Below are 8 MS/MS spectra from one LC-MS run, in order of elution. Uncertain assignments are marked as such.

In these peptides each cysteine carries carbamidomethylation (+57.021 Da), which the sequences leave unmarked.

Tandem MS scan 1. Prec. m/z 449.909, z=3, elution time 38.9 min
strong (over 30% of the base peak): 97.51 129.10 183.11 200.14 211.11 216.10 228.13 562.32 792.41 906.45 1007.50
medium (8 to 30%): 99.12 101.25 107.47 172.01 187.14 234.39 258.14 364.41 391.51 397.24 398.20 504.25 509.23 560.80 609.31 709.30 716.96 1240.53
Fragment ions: [(129.10, "y1-18"), (200.14, "a2"), (211.11, "b2-17"), (216.10, "int(TN)"), (228.13, "b2"), (258.14, "y2-18"), (504.25, "y9(2+)"), (560.80, "y10(2+)"), (562.32, "y5"), (609.31, "y11-17(2+)"), (792.41, "y7"), (906.45, "y8"), (1007.50, "y9")]
Proposed sequence: LNLTNTEGTKEK
Confidence in the match: high, 90%

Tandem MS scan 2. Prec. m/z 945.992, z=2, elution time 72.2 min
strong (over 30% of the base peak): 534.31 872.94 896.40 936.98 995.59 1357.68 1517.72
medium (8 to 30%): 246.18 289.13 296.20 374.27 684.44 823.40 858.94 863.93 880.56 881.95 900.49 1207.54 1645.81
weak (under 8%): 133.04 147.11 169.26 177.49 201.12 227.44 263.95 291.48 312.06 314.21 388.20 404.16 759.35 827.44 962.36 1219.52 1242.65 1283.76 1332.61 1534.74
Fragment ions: [(133.04, "C(cam) immonium"), (147.11, "y1"), (201.12, "b2"), (246.18, "y2"), (289.13, "int(CK)"), (296.20, "b3-18"), (314.21, "b3"), (374.27, "y3"), (388.20, "int(CKV)"), (404.16, "int(DCK)"), (534.31, "y4"), (684.44, "b6"), (759.35, "b13(2+)"), (823.40, "b14(2+)"), (863.93, "b15-18(2+)"), (872.94, "b15(2+)"), (880.56, "b8"), (896.40, "y7"), (936.98, "precursor-18(2+)"), (995.59, "b9"), (1207.54, "y10"), (1242.65, "b11"), (1357.68, "b12"), (1517.72, "b13"), (1645.81, "b14")]
Proposed sequence: LSILTRPVDCSDCKVK
Confidence in the match: very high, 99%

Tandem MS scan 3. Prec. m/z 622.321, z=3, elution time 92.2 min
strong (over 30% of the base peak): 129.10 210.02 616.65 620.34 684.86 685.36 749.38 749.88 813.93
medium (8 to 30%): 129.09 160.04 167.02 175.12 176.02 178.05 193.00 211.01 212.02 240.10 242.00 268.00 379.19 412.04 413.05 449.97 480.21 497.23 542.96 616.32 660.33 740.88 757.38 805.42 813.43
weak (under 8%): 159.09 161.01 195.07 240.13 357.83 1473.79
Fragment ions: [(159.09, "W immonium"), (175.12, "y1"), (240.10, "b2"), (379.19, "y6(2+)"), (480.21, "b4-17"), (497.23, "b4"), (616.32, "precursor-18(3+)"), (616.65, "precursor-17(3+)"), (620.34, "y11(2+)"), (660.33, "y5"), (684.86, "y12(2+)"), (685.36, "y12(2+)+i"), (749.38, "y13(2+)"), (749.88, "y13(2+)+i"), (757.38, "y6"), (813.43, "y14(2+)"), (813.93, "y14(2+)+i")]
Proposed sequence: (pyro)-QQKEEGAVRVPPAMWR
Confidence in the match: high, 90%

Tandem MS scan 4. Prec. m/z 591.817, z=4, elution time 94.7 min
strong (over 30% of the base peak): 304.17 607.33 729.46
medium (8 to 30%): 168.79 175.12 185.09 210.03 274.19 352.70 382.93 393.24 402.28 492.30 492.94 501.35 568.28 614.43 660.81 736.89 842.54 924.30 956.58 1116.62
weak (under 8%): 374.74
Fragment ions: [(175.12, "y1"), (185.09, "int(PS)"), (274.19, "y2"), (304.17, "b5(2+)"), (352.70, "b6(2+)"), (393.24, "b3"), (402.28, "y3"), (492.30, "b4"), (501.35, "y4"), (568.28, "b10(2+)"), (607.33, "b5"), (614.43, "y5"), (729.46, "y6"), (736.89, "y12(2+)"), (842.54, "y7"), (956.58, "y8"), (1116.62, "y9")]
Proposed sequence: VRHVDPSTNELCNLDLVKVR
Confidence in the match: very high, 99%

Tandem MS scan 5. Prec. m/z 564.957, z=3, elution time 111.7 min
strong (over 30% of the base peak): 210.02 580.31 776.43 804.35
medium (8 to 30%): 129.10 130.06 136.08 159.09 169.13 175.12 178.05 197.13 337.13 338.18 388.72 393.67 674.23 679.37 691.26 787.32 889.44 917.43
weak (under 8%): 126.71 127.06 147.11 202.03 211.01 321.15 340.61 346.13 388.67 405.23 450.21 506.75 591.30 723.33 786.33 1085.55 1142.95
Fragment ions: [(136.08, "Y immonium"), (169.13, "int(PV-28)"), (175.12, "y1"), (197.13, "int(PV)"), (321.15, "y2-17"), (337.13, "b5-18(2+)"), (338.18, "y2"), (346.13, "b5(2+)"), (388.72, "y6(2+)"), (393.67, "b6-18(2+)"), (450.21, "b7-18(2+)"), (580.31, "y4"), (674.23, "b5-17"), (679.37, "y5"), (691.26, "b5"), (776.43, "y6"), (786.33, "b6-18"), (787.32, "b6-17"), (804.35, "b6"), (889.44, "a7"), (917.43, "b7")]
Proposed sequence: QCMRDIIPVIEYR
Confidence in the match: very high, 99%

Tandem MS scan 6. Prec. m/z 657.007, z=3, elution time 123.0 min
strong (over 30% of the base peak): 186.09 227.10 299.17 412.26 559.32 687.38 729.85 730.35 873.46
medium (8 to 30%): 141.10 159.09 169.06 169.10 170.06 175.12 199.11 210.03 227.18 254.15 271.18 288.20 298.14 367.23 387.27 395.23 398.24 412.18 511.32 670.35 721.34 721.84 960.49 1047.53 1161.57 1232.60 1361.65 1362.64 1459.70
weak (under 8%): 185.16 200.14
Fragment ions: [(159.09, "W immonium"), (169.06, "b2-17"), (175.12, "y1"), (186.09, "b2"), (199.11, "int(PE-28)"), (227.10, "int(PE)"), (227.18, "int(IL)"), (271.18, "a3"), (288.20, "y2"), (298.14, "int(PEA)"), (299.17, "b3"), (387.27, "y3"), (395.23, "b4-17"), (412.18, "int(PEAN)"), (412.26, "b4"), (511.32, "b5"), (559.32, "y5"), (670.35, "y6-17"), (687.38, "y6"), (721.34, "y13-17(2+)"), (721.84, "y13-17(2+)+i"), (729.85, "y13(2+)"), (730.35, "y13(2+)+i"), (873.46, "y7"), (960.49, "y8"), (1047.53, "y9"), (1161.57, "y10"), (1232.60, "y11"), (1361.65, "y12"), (1362.64, "y12+i")]
Proposed sequence: ANILVPEANSSWQGDVIR
Confidence in the match: very high, 99%

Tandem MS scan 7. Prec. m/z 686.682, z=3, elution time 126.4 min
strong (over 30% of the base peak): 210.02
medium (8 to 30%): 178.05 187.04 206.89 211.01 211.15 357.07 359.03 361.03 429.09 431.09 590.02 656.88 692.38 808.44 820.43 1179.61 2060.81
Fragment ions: [(692.38, "y5"), (820.43, "y6"), (1179.61, "y9")]
Proposed sequence: TTESAFKNPYVQEFLQR
Confidence in the match: low, 60%

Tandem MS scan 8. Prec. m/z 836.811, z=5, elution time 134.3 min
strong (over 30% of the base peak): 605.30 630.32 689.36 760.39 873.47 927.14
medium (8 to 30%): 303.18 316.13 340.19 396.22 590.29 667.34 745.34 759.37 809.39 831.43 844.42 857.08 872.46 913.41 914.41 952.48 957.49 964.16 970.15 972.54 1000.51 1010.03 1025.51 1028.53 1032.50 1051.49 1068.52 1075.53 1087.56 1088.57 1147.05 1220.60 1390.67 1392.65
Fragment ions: [(303.18, "y2"), (340.19, "int(EPL)"), (630.32, "y5"), (667.34, "b6-17"), (745.34, "y6"), (844.42, "y7"), (857.08, "y21(3+)"), (927.14, "y23(3+)"), (952.48, "y16-17(2+)"), (957.49, "y8"), (970.15, "y24(3+)"), (1025.51, "y17(2+)"), (1028.53, "y9"), (1051.49, "b25(3+)"), (1068.52, "b9-18"), (1147.05, "y19(2+)"), (1220.60, "y20(2+)")]
Proposed sequence: NTLQLNESWWEPLEFGWEQHNKEQKALVDPTEQR
Confidence in the match: high, 90%

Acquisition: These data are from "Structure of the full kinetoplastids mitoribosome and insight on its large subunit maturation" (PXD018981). Species listed for the study: Leishmania tarentolae and Trypanosoma cruzi cruzi. The protein sample was treated with trypsin for digestion. Instrument | Q Exactive.